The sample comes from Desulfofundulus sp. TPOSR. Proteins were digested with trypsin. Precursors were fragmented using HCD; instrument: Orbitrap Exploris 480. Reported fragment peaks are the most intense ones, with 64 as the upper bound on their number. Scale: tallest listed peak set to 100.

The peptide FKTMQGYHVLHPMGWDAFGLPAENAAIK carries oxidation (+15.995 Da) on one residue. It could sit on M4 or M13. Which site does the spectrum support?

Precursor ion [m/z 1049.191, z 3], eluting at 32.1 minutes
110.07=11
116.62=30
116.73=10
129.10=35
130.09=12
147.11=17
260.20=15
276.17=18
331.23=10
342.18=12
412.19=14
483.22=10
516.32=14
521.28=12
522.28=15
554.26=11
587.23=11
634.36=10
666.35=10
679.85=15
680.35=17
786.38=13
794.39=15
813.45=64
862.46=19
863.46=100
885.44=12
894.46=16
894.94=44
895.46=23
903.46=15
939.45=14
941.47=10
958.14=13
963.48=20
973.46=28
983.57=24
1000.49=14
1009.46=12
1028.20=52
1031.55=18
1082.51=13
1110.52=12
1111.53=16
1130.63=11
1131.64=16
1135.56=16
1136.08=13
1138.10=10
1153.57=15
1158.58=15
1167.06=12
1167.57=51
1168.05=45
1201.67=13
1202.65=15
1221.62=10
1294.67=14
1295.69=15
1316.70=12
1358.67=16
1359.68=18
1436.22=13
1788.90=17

The peptide is FKTM(ox)QGYHVLHPMGWDAFGLPAENAAIK, with the modification on M4. Ion(s) b11²⁺ at 679.85, y17²⁺ at 894.46 and b11 at 1358.67: match for M4, no match for M13.

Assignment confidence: near certain
Ion assignments: 813.45 (y8); 129.10 (y1-H2O); 983.57 (y10); 276.17 (b2); 1359.68 (b11+i); 680.35 (b11²⁺+i); 147.11 (y1); 894.46 (y17²⁺); 1358.67 (b11); 679.85 (b11²⁺); 260.20 (y2); 412.19 (int(PAEN)); 516.32 (y5); 1294.67 (b11-CH4SO); 1201.67 (y12); 1167.06 (b20²⁺); 1009.46 (b8); 1110.52 (b19²⁺); 1316.70 (y13); 885.44 (y17-H2O²⁺); 130.09 (y1-NH3); 554.26 (int(PAENAA)); 110.07 (immonium H); 587.23 (int(PMGWD)); 1130.63 (y11); 1221.62 (b10); 483.22 (int(PAENA)); 331.23 (y3)